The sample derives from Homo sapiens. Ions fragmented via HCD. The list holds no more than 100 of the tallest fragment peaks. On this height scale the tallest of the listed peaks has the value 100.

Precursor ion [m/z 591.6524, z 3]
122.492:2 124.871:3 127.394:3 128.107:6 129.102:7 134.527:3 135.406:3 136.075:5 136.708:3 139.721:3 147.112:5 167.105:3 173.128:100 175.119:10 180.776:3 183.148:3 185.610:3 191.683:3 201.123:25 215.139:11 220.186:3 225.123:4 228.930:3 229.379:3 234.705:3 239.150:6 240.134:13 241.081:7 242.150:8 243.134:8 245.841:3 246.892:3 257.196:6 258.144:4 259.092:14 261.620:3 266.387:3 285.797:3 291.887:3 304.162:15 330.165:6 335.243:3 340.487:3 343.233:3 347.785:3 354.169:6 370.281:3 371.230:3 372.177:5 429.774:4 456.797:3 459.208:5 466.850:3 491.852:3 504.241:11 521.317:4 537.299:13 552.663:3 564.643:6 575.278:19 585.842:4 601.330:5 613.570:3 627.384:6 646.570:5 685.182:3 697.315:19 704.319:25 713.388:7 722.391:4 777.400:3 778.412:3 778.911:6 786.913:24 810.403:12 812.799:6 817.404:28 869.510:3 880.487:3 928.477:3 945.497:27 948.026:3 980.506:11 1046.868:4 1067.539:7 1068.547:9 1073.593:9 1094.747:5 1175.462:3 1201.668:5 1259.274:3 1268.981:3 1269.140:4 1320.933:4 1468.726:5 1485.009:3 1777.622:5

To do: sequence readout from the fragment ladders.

The precursor sits at m/z 591.6524 with charge 3+, so the neutral mass is 1771.935 Da.

y-ion series, C-terminus onward, starting at 19.018 (water plus a proton):
y1 175.119: +156.101 = R
y2 304.162: +129.043 = E
y4 504.241: +200.079 = tentatively A + E, order unknown
y5 575.278: +71.037 = A
y6 704.319: +129.041 = E
y7 817.404: +113.085 = L/I
y8 945.497: +128.093 = K
y9 1073.593: +128.096 = K
Intact peptide (MH+) less the final y ion: 699.35 = an open gap

Reading the b ions from the N-terminus, with a proton (1.007) as the start:
b2 201.123: +200.116 = tentatively L/I + S, or T + V, order unknown
b3 330.165: +129.042 = E
b4 459.208: +129.043 = E

Joining the ladders at b 459.208 and y 1073.593: 241.15 = tentatively L/I + Q, order unknown

Combined: {200.116}EE{241.15}KKLEA{200.079}ER. These steps give only the mass of each gap. L stands for leucine or isoleucine, which have the same mass.

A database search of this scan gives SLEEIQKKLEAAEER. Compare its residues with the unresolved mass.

The gap of 200.116 is SL, calculated 200.116.
The gap of 241.15 is IQ, calculated 241.143.
The gap of 200.079 is AE, calculated 200.080.
Peptide mass: 1771.932 Da (calculated).

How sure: 99%
Peak identities: y1 = 175.119; y2 = 304.162; y4 = 504.241; y5 = 575.278; y6 = 704.319; y7 = 817.404; y8 = 945.497; y9 = 1073.593; y9++ = 537.299; y10++ = 601.330; y12++ = 722.391; y13++ = 786.913; b2 = 201.123; b3 = 330.165; b4 = 459.208; y8-NH3 = 928.477; y12-H2O++ = 713.388; a2 = 173.128; int. LE-CO = 215.139; int. LE-H2O = 225.123; int. EE-H2O = 241.081; int. IQ = 242.150; int. LE = 243.134; int. KK = 257.196; int. EE = 259.092; int. KKL = 370.281; int. KLE = 371.230; int. LEE = 372.177